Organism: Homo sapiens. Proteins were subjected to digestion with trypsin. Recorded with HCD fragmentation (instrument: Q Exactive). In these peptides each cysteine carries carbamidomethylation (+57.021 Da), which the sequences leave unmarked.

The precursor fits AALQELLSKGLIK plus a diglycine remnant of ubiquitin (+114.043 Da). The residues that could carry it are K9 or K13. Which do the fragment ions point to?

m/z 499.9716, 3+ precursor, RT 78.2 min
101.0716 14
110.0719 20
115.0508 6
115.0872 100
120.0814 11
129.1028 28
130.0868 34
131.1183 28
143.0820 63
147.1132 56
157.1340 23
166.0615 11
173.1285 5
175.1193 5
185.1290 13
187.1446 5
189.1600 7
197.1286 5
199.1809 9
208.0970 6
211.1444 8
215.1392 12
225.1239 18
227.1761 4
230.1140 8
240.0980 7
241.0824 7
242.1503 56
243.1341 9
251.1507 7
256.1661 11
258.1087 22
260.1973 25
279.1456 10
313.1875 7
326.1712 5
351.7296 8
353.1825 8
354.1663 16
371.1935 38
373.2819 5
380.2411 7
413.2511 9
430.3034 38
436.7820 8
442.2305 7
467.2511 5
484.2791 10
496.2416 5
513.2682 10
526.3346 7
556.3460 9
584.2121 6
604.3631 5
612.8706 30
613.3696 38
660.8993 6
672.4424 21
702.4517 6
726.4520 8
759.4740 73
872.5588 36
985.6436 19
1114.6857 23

Agreement with y1 at 147.1132, y2 at 260.1973 and y4 at 430.3034 is found for K9 but not for K13. The site of modification is K9; the peptide is AALQELLSK[GG]GLIK.

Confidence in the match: secure
Ions assigned:
| m/z | ion |
|---|---|
| 101.0716 | imm(Q) |
| 115.0872 | a2 |
| 129.1028 | y1-H2O |
| 130.0868 | y1-NH3 |
| 143.0820 | b2 |
| 147.1132 | y1 |
| 157.1340 | AL-CO internal |
| 185.1290 | AL internal |
| 187.1446 | y3^2 |
| 199.1809 | LL-CO internal |
| 215.1392 | EL-CO internal |
| 225.1239 | EL-H2O internal |
| 227.1761 | LL internal |
| 230.1140 | QE-CO internal |
| 240.0980 | QE-H2O internal |
| 242.1503 | LQ internal |
| 243.1341 | EL internal |
| 256.1661 | b3 |
| 258.1087 | QE internal |
| 260.1973 | y2 |
| 313.1875 | ALQ internal |
| 353.1825 | LQE-H2O internal |
| 371.1935 | LQE internal |
| 373.2819 | y3 |
| 380.2411 | y6^2 |
| 413.2511 | K[GG]GL internal |
| 430.3034 | y4 |
| 436.7820 | y7^2 |
| 442.2305 | ALQE internal |
| 484.2791 | LQEL internal |
| 496.2416 | b5-NH3 |
| 513.2682 | b5 |
| 526.3346 | K[GG]GLI internal |
| 556.3460 | LLSK[GG] internal |
| 612.8706 | y10-H2O^2 |
| 613.3696 | y10-H2O^2 13C |
| 672.4424 | y5 |
| 759.4740 | y6 |
| 872.5588 | y7 |
| 985.6436 | y8 |
| 1114.6857 | y9 |